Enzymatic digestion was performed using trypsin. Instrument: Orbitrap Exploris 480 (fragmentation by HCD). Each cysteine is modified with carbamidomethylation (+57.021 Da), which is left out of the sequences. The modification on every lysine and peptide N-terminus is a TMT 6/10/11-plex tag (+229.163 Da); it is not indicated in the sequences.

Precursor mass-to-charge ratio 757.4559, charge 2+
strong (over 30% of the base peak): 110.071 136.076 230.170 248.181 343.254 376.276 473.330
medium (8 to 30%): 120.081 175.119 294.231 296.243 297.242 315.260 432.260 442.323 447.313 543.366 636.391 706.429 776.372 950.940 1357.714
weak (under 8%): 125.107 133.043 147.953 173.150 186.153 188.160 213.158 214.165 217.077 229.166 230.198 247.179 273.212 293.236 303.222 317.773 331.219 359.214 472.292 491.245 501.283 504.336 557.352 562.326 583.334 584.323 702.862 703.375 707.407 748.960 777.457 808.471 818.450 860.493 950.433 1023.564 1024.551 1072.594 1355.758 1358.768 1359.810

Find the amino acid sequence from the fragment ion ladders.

The precursor m/z of 757.4559 at charge 2+ translates to a neutral mass of 1512.897 Da.

The y ions, taken from the C-terminus, build up from water plus a proton (19.018):
y1 376.276: +357.258 = K(+229.16)
y2 473.330: +97.054 = P
y3 636.391: +163.061 = Y
y5 808.471: +172.080 = maybe A + T; order not shown
y7 1072.594: +264.123 = maybe T + Y; order not shown
Beyond the last y ion, up to the whole peptide (MH+): 441.31 = maybe L/I + V, after taking off the terminal +229.16; order not shown

In the b series, reading runs from the N-terminus and begins at a proton (1.007):
b1 343.254: +342.247 = L/I with the terminal +229.16
b2 442.323: +99.069 = V
b3 543.366: +101.043 = T
b4 706.429: +163.063 = Y
b5 777.457: +71.028 = A

Between the cleavages of b 777.457 and y 636.391, by the precursor mass: 101.06 = T

Result: LVTYATYPK, 1512.896 Da (calculated). The masses do not tell L from I, so that choice is not read from the ladders.

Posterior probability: 0.99
Fragment annotation: 376.276 (y1) | 473.330 (y2) | 636.391 (y3) | 808.471 (y5) | 1072.594 (y7) | 343.254 (b1) | 442.323 (b2) | 543.366 (b3) | 706.429 (b4) | 777.457 (b5) | 860.493 (b6-H2O) | 1023.564 (b7-H2O) | 315.260 (a1) | 136.076 (Y immonium) | 230.170 (cleaved tag)